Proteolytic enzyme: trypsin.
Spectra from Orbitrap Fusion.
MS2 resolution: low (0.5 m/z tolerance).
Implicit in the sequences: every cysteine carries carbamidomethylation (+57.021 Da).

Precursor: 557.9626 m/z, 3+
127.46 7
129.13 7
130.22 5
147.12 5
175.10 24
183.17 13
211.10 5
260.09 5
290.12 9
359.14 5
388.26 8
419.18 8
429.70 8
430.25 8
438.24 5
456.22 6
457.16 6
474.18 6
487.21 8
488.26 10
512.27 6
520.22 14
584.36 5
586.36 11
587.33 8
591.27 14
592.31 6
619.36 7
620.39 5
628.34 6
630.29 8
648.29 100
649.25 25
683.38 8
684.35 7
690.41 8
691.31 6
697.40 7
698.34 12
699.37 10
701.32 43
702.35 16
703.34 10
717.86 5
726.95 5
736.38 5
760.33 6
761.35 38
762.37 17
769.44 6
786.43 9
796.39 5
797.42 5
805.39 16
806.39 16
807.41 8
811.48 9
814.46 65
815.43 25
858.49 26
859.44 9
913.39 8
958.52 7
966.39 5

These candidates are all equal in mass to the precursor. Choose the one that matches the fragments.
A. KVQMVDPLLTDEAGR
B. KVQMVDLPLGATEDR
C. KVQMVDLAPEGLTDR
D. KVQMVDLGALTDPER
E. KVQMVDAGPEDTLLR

B; KVQMVDLPLGATEDR.

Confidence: very strong
Ion assignments:
175.10,y1
211.10,b2-NH3
290.12,y2
419.18,y3
429.70,y8++
456.22,b8++
487.21,b4
520.22,y4
586.36,b5
591.27,y5
592.31,y5 isotope
630.29,y6-H2O
648.29,y6
649.25,y6 isotope
701.32,b6
702.35,b6 isotope
761.35,y7
762.37,y7 isotope
796.39,b7-H2O
814.46,b7
815.43,b7 isotope
858.49,y8
859.44,y8 isotope